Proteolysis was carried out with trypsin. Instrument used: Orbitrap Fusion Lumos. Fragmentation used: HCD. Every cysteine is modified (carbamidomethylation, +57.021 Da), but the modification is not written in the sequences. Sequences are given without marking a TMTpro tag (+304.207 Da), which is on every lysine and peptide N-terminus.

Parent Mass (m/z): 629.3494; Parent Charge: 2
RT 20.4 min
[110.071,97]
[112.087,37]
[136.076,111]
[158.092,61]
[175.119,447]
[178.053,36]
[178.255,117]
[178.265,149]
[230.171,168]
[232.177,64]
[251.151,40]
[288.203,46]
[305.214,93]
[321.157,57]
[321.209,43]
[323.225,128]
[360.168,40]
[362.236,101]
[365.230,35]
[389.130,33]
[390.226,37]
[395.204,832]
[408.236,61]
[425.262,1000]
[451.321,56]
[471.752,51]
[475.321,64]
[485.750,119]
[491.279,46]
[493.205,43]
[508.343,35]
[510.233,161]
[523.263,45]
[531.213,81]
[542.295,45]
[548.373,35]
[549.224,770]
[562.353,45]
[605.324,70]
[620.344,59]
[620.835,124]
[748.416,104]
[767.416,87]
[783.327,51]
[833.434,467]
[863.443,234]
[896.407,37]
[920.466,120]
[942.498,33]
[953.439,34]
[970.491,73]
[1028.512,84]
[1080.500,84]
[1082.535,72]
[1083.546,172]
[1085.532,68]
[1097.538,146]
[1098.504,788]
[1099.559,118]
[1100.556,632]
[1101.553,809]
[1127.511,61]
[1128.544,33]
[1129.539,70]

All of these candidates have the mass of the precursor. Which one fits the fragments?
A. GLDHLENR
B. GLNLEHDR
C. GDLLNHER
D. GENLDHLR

Candidate D: GENLDHLR. Per candidate, the matched b and y ions number 4 for A, 4 for B, 3 for C and 11 for D.

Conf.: 99%
Marked peaks: imm. H at 110.071; imm. R-NH3 at 112.087; y1-NH3 at 158.092; y1 at 175.119; y2 at 288.203; tag ion at 305.214; b1 at 362.236; y3-NH3 at 408.236; y3 at 425.262; b6++ at 485.750; b2 at 491.279; y4-NH3 at 523.263; b7++ at 542.295; b3 at 605.324; prec-H2O++ at 620.344; prec-NH3++ at 620.835; y6 at 767.416; b5 at 833.434; a6 at 942.498; b6 at 970.491
Looks chimeric with: GISGEDGYR, charge 2, m/z 629.32; its peaks: y3 at 395.204; b2 at 475.321; y4 at 510.233; b3 at 562.353; b5 at 748.416; y7 at 783.327; b6 at 863.443; y8 at 896.407; b7 at 920.466